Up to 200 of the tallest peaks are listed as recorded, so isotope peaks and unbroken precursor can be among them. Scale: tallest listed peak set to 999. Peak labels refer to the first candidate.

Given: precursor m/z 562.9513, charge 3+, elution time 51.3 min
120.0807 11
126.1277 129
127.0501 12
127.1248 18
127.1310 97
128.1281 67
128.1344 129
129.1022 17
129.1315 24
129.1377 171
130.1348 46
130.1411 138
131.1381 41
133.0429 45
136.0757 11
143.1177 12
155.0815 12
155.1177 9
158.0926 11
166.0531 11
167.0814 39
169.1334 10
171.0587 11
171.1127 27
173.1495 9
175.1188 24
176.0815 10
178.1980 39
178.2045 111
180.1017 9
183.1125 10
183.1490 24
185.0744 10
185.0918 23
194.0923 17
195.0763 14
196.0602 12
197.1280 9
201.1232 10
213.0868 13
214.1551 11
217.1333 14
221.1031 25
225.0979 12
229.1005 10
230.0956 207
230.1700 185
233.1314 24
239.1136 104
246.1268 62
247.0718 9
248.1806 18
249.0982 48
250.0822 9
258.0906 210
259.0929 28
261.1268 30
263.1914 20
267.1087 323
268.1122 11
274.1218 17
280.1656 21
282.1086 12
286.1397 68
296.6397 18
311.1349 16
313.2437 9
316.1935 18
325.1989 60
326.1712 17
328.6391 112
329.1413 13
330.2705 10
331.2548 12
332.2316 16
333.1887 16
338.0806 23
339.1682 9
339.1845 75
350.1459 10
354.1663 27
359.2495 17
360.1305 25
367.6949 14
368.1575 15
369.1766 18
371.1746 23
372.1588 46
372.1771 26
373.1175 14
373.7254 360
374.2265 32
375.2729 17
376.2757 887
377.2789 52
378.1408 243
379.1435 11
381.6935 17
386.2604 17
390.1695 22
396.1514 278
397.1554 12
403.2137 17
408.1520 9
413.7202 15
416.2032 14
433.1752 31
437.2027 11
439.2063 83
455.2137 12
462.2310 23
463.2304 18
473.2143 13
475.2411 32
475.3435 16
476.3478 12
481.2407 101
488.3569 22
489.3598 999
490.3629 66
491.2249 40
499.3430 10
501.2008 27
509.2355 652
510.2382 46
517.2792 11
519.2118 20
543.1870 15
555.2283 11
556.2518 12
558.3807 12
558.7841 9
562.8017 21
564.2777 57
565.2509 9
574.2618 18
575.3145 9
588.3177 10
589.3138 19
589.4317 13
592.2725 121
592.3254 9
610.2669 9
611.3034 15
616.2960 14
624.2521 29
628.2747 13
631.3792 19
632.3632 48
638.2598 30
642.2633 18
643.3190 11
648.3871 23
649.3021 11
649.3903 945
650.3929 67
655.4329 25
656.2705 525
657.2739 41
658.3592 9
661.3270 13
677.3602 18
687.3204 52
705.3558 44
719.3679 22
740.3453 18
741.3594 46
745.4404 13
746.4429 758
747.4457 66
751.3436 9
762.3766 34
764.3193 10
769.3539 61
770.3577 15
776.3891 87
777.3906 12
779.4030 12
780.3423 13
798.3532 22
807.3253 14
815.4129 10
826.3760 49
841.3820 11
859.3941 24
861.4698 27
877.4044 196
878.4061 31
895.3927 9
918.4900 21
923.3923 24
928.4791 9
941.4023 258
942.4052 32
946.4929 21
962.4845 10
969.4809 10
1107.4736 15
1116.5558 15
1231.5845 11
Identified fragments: {"376.2757": "y(1) +K[TMT6plex]", "489.3598": "y(2) +L", "649.3903": "y(3) +C[Carbamidomethyl]", "325.1989": "y(3)++", "746.4429": "y(4) +P", "373.7254": "y(4)++", "861.4698": "y(5) +D", "918.4900": "y(6) +G", "267.1087": "b(2) +HE", "396.1514": "b(3) +E", "509.2355": "b(4) +L", "656.2705": "b(5) +M[Oxidation]", "328.6391": "b(5)++", "769.3539": "b(6) +L", "826.3760": "b(7) +G", "941.4023": "b(8) +D", "359.2495": "y(1)-NH3", "631.3792": "y(3)-H2O", "632.3632": "y(3)-NH3", "249.0982": "b(2)-H2O", "378.1408": "b(3)-H2O", "491.2249": "b(4)-H2O", "592.2725": "b(5)-CH4SO", "638.2598": "b(5)-H2O", "705.3558": "b(6)-CH4SO", "751.3436": "b(6)-H2O", "762.3766": "b(7)-CH4SO", "877.4044": "b(8)-CH4SO", "923.3923": "b(8)-H2O", "239.1136": "a(2)", "368.1575": "a(3)", "481.2407": "a(4)", "628.2747": "a(5)", "741.3594": "a(6)", "143.1177": "internal LG-CO", "171.1127": "internal LG", "185.0918": "internal DP-CO", "213.0868": "internal DP", "230.0956": "internal PC[Carbamidomethyl]-CO", "233.1314": "internal LM[Oxidation]-CO", "246.1268": "internal C[Carbamidomethyl]L-CO", "258.0906": "internal PC[Carbamidomethyl]", "259.0929": "internal EE", "261.1268": "internal LM[Oxidation]", "274.1218": "internal C[Carbamidomethyl]L", "286.1397": "internal LGD", "354.1663": "internal EEL-H2O", "371.1746": "internal PC[Carbamidomethyl]L", "372.1588": "internal ELM[Oxidation]-H2O", "372.1771": "internal EEL", "373.1175": "internal DPC[Carbamidomethyl]", "390.1695": "internal ELM[Oxidation]", "433.1752": "internal M[Oxidation]LGD", "519.2118": "internal EELM[Oxidation]", "133.0429": "C(cam) immonium", "230.1700": "intact tag", "126.1277": "reporter ion", "127.1248": "reporter ion", "127.1310": "reporter ion", "128.1281": "reporter ion", "128.1344": "reporter ion", "129.1315": "reporter ion", "129.1377": "reporter ion", "130.1348": "reporter ion", "130.1411": "reporter ion", "131.1381": "reporter ion", "268.1122": "b(2) M+1", "329.1413": "b(5)++ M+1", "374.2265": "y(4)++ M+1", "377.2789": "y(1) M+1", "379.1435": "b(3)-H2O M+1", "397.1554": "b(3) M+1", "490.3629": "y(2) M+1", "510.2382": "b(4) M+1", "650.3929": "y(3) M+1", "657.2739": "b(5) M+1", "747.4457": "y(4) M+1", "770.3577": "b(6) M+1", "878.4061": "b(8)-CH4SO M+1", "942.4052": "b(8) M+1"}
Call: HEELM[Oxidation]LGDPC[Carbamidomethyl]LK[TMT6plex]
Match confidence: firm
Mods: oxidation on M5, carbamidomethylation on C10 and a TMT 6/10/11-plex tag on K12
Chemical formula: C69[13C]4H120N17[15N]O23S2
Calculated mass: 1685.8320 Da
Precursor error: +0.1 ppm
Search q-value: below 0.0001
Protein match: Bifunctional glutamate/proline--tRNA ligase (Eprs1, Q8CGC7)
Residues: 651-662

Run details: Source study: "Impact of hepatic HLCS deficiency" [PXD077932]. Species of origin: Mus musculus. Cleaved with trypsin. MS2 spectra: HCD, acquired on Orbitrap Fusion Lumos.